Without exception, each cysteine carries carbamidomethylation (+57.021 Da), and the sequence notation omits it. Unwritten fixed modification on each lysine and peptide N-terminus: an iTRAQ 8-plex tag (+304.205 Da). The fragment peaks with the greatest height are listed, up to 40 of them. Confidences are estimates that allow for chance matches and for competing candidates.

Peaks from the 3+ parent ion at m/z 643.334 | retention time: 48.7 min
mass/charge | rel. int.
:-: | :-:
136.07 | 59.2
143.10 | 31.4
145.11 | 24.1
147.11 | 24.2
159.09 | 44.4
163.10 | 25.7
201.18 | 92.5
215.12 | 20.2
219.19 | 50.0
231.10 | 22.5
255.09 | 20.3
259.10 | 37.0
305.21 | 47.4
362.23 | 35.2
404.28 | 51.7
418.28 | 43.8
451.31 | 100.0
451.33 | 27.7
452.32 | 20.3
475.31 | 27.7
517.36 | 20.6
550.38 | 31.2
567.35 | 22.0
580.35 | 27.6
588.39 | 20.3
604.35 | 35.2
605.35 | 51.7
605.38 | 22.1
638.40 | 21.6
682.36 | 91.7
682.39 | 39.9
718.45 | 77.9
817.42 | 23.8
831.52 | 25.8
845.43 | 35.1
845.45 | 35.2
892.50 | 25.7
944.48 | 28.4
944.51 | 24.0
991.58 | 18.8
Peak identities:
y2+ +EK	580.35
b1+ +V	404.28
b2+ +Y	567.35
b3+ +D	682.36
b4+ +Y	845.43
b5+ +V	944.51
Y immonium	136.07
W immonium	159.09
whole tag	305.21
Proposed peptides:
1. VYDYVFAWEK | almost certain, 98%
Modified residues: only the fixed ones
Chemical formula: C80[13C]14H134N18[15N]2O23
Measured neutral mass: 1926.980 Da
Stretches of unproven order: F6-W8, E9-K10

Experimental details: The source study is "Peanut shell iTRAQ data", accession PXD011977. The sample under study is from Arachis hypogaea. Recorded for this sample: run type: fraction series; material: shell; extract: high-pH reversed-phase peptide fraction; itraq channels: mixed treatment conditions. The protease used was trypsin. For these measurements the instrument was TripleTOF 5600.